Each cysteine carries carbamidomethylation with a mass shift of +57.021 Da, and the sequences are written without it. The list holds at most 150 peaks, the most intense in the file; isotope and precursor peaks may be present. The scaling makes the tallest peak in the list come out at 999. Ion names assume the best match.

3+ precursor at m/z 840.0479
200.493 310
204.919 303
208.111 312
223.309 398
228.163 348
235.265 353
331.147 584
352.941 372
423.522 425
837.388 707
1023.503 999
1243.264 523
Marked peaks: y9 (1023.50); y7 (837.39); b3 (331.15)
Assignment: CGIWALFGSDDCLSVQCLSAMK
Confidence: weak
Runners-up: nothing close
Neutral mass: 2517.122 Da

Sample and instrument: Sample: Mus musculus. The sample: strain: F9; tumor type: teratocarcinoma; extract: membrane-enriched fraction. The enzyme used for digestion was trypsin. Instrument: Q Exactive; fragmentation: HCD.